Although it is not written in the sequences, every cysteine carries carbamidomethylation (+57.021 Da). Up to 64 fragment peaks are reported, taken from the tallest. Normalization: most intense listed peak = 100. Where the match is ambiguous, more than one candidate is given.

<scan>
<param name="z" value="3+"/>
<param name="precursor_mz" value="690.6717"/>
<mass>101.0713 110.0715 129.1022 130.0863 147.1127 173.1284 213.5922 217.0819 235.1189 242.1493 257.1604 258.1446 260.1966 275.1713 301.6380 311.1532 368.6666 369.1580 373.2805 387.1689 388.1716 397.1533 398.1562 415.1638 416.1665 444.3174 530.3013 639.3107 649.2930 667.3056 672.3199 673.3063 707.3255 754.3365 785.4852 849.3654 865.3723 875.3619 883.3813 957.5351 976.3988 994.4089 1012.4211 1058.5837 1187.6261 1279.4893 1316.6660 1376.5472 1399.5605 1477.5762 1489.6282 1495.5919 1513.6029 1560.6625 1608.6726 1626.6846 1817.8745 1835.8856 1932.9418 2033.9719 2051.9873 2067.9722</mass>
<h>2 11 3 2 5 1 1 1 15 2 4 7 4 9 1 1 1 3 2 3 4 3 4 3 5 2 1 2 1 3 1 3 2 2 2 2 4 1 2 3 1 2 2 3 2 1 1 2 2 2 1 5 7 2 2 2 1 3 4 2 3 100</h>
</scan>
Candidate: HPHTGHSEETGDNNLALLK (confident, 99%)
Molecular formula: C87H136N28O31 | Calculated monoisotopic mass: 2068.9926 Da | Backbone bonds with an ion: 14 of 18 | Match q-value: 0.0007 | Protein: Vitamin K-dependent protein Z (proz.L, A0A1L8HH14) | Location: 259-277 | Residues the ladder does not order: H3-H6, G11-D12
Peak assignments:
147.1127  y1
260.1966  y2
373.2805  y3
444.3174  y4
785.4852  y7
957.5351  y9
1058.5837  y10
1187.6261  y11
1316.6660  y12
1835.8856  y17
1932.9418  y18
235.1189  b2
667.3056  b6
754.3365  b7
883.3813  b8
1012.4211  b9
1399.5605  b13
1513.6029  b14
1626.6846  b15
849.3654  b16^2
129.1022  y1-H2O
130.0863  y1-NH3
1817.8745  y17-H2O
649.2930  b6-H2O
368.6666  b7-H2O^2
865.3723  b8-H2O
994.4089  b9-H2O
1495.5919  b14-H2O
1608.6726  b15-H2O
639.3107  a6
110.0715  imm H

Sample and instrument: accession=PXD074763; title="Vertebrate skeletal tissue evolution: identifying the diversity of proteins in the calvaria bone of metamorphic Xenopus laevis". The sample was sourced from Xenopus laevis. Experimental condition: material: calvaria bone (frontoparietal); time: stage NF60 (metamorphic tadpole). Proteolysis: trypsin. Source instrument: Q Exactive HF-X. Note that fragments of known charge are reported as if singly charged.